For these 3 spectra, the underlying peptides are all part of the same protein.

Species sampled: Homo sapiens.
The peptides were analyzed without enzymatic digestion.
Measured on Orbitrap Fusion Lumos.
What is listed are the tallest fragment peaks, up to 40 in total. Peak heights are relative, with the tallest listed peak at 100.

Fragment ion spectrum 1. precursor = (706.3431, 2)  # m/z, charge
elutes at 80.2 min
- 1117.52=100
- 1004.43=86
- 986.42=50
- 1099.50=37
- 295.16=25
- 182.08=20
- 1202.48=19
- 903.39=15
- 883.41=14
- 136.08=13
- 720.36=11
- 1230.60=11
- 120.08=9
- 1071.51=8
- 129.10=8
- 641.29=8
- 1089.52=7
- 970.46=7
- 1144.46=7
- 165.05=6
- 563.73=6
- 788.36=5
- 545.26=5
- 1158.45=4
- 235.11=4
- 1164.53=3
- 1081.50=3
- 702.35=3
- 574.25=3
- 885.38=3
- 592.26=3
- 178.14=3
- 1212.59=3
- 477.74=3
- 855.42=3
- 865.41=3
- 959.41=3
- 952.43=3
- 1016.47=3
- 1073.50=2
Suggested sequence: FSYKDFDTLLY
Assignment confidence: 0.99
Ions assigned:
m/z 182.08: y1
m/z 295.16: y2
m/z 235.11: b2
m/z 641.29: b5
m/z 788.36: b6
m/z 903.39: b7
m/z 1004.43: b8
m/z 1117.52: b9
m/z 1230.60: b10
m/z 885.38: b7-18
m/z 986.42: b8-18
m/z 1099.50: b9-18
m/z 1212.59: b10-18
m/z 1089.52: a9
m/z 120.08: immonium F
m/z 136.08: immonium Y

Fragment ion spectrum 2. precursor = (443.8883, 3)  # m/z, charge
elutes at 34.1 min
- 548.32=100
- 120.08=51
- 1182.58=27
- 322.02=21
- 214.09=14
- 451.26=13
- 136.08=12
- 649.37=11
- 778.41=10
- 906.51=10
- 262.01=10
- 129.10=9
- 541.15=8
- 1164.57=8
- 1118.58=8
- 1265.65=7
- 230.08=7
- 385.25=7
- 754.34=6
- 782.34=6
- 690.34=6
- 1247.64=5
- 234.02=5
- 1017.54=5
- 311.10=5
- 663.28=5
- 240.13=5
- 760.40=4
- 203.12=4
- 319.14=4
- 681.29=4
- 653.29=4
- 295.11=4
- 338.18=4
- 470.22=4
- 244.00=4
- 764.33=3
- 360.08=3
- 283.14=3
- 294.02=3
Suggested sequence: FM[Oxidation]EKETPLRY
Assignment confidence: 0.99
Ions assigned:
m/z 338.18: y2
m/z 451.26: y3
m/z 548.32: y4
m/z 649.37: y5
m/z 778.41: y6
m/z 906.51: y7
m/z 1182.58: y9
m/z 295.11: b2
m/z 681.29: b5
m/z 782.34: b6
m/z 760.40: y6-18
m/z 1017.54: y8-18
m/z 1118.58: y9-64
m/z 1164.57: y9-18
m/z 663.28: b5-18
m/z 764.33: b6-18
m/z 653.29: a5
m/z 754.34: a6
m/z 120.08: immonium F
m/z 136.08: immonium Y

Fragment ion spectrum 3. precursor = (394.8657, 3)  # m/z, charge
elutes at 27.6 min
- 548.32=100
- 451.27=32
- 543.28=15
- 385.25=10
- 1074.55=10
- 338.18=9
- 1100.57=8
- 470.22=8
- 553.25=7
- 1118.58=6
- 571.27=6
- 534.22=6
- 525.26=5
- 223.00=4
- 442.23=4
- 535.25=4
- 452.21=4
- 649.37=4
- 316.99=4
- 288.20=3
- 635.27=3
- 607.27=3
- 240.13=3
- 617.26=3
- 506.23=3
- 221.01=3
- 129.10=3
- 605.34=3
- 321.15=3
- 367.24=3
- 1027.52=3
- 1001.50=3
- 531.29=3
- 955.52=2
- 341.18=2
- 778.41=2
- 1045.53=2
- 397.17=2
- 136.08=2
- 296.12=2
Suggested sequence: M[Oxidation]EKETPLRY
Assignment confidence: 0.99
Ions assigned:
m/z 338.18: y2
m/z 451.27: y3
m/z 548.32: y4
m/z 649.37: y5
m/z 778.41: y6
m/z 534.22: b4
m/z 635.27: b5
m/z 1001.50: b8
m/z 321.15: y2-17
m/z 531.29: y4-17
m/z 341.18: b3-64
m/z 470.22: b4-64
m/z 571.27: b5-64
m/z 617.26: b5-18
m/z 506.23: a4
m/z 607.27: a5
m/z 367.24: int PLR
m/z 136.08: immonium Y

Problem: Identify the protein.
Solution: Protein C-mannosyl-transferase DPY19L1 (DPY19L1, Q2PZI1).

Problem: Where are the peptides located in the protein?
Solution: FSYKDFDTLLY (379-389), FMEKETPLRY (397-406), MEKETPLRY (398-406).

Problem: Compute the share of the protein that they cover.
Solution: 21/675 residues (3%).